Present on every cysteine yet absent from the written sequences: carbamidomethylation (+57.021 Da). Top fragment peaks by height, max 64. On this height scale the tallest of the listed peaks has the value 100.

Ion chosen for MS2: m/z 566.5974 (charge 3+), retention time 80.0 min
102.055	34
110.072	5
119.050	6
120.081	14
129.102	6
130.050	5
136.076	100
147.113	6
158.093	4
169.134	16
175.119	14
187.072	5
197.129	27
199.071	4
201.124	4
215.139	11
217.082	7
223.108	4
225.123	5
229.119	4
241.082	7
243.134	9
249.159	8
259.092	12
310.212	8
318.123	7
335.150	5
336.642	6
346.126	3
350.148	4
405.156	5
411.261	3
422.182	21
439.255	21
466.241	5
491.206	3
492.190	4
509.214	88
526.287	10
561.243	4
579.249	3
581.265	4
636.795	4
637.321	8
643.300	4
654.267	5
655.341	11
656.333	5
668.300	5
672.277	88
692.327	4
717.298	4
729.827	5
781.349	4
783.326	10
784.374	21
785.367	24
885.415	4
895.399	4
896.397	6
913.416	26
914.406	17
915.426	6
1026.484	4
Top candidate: PVLESEEELYSSCR
Estimated probability: 0.99
Also possible: none in contention
Modified residues: only the fixed ones
Explained intensity: 81%
Backbone bonds with an ion: 11 of 13
From protein: 1-phosphatidylinositol 4,5-bisphosphate phosphodiesterase gamma-2 (PLCG2, P16885)
Location: 1188-1201
Matched peaks:
- 102.055: immonium E
- 136.076: immonium Y
- 158.093: y1-NH3
- 169.134: a2
- 175.119: y1
- 197.129: b2
- 199.071: internal ES-H2O
- 215.139: internal LE-CO
- 217.082: internal ES
- 225.123: internal LE-H2O
- 241.082: internal EE-H2O
- 243.134: internal LE
- 259.092: internal EE
- 310.212: b3
- 318.123: y2-NH3
- 335.150: y2
- 336.642: y5²⁺
- 346.126: internal ESE
- 405.156: y3-NH3
- 411.261: a4
- 422.182: y3
- 439.255: b4
- 491.206: y4-H2O
- 492.190: y4-NH3
- 509.214: y4
- 526.287: b5
- 637.321: b6-H2O
- 654.267: y5-H2O
- 672.277: y5
- 784.374: b7
- 785.367: y6
- 885.415: a8
- 895.399: b8-H2O
- 896.397: y7-H2O
- 913.416: b8
- 914.406: y7

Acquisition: Derived from Homo sapiens. Conditions of this sample: material: formalin-fixed paraffin-embedded tumor tissue; clinical group: diffuse large B-cell lymphoma; mixed: patient tumor and super-SILAC cell line standard; extract: tryptic peptides, strong anion exchange fractionation. Digestion: trypsin. The data were collected using HCD fragmentation.